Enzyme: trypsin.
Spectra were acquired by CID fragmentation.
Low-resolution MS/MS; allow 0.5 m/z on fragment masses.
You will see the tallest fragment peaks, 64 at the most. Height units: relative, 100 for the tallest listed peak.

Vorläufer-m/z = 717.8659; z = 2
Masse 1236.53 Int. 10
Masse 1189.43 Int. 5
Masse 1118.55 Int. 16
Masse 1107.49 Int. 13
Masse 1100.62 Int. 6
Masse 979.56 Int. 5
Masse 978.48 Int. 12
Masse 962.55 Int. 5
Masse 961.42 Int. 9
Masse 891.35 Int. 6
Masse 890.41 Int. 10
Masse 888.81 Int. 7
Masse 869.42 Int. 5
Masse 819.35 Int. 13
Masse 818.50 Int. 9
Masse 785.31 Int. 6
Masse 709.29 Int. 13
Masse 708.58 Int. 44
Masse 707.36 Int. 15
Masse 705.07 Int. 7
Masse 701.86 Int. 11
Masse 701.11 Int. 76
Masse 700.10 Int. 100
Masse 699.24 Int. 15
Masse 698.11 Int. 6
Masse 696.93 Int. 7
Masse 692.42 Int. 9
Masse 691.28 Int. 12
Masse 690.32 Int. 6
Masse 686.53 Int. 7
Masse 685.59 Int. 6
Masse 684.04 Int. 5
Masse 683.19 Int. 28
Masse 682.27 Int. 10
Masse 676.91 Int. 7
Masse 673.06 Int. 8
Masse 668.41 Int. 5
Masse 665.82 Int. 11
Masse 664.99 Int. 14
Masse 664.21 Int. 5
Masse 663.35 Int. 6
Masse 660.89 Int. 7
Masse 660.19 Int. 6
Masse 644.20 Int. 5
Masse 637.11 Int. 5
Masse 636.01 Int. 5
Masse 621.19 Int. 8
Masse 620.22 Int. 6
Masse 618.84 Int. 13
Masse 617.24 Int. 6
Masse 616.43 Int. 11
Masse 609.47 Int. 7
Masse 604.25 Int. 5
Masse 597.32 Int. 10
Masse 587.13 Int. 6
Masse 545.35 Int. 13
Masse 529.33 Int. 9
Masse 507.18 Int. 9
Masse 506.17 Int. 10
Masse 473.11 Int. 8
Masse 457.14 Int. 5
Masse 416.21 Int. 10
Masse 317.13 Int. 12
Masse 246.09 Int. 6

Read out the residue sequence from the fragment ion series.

The 2+ precursor at m/z 717.8659 corresponds to a neutral mass of 1433.717 Da.

Stepping through the y ions from the C-terminus, beginning from water plus a proton (19.018):
y2 246.09: +227.07 = tentatively A + R, or K/Q + V, or L/I + N, order unknown
y3 317.13: +71.04 = A
y4 416.21: +99.08 = V
y5 529.33: +113.12 = L/I
y6 616.43: +87.10 = S
y8 818.50: +202.07 = tentatively A + M, or D + S, or T + T, order unknown
y9 978.48: +159.98 = C(+57.02)
y10 1107.49: +129.01 = E
y11 1236.53: +129.04 = E
Subtracting the last y ion from MH+: 198.19 = tentatively P + T, or V + V, order unknown

b series, read from the N-terminus, starting from a proton (1.007):
b? 457.14: +456.13 = a stretch that the mass alone does not identify
b? 617.24: +160.10 = C(+57.02)
b? 819.35: +202.11 = tentatively A + M, or D + S, or T + T, order unknown
b? 1118.55: +299.20 = tentatively L/I + W, order unknown
b? 1189.43: +70.88 = A
Subtracting water and the last b ion from MH+: 227.28 = tentatively A + R, or K/Q + V, or L/I + N, order unknown

Reading, N- to C-terminus: <198.19>EEC(cam)<202.11>SLVA<227.07> (unresolved stretches are given as masses). L is written for L/I.

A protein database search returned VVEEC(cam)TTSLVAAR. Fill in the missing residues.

- VV: calculated 198.137, observed 198.19
- TT: calculated 202.095, observed 202.11
- AR: calculated 227.138, observed 227.07
Its calculated mass is 1433.718 Da, and the precursor gives 1433.717.

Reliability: 0.99
Identified fragments: y2 at 246.09, y3 at 317.13, y4 at 416.21, b4 at 457.14, y5 at 529.33, y10-H2O^2 at 545.35, y6 at 616.43, b5 at 617.24, y11^2 at 618.84, y12^2 at 668.41, a6 at 690.32, precursor-H2O^2 at 708.58, y8 at 818.50, b7 at 819.35, y9-NH3 at 961.42, y9-NH3 isotope at 962.55, y9 at 978.48, y9 isotope at 979.56, b10-H2O at 1100.62, y10 at 1107.49, b10 at 1118.55, b11 at 1189.43, y11 at 1236.53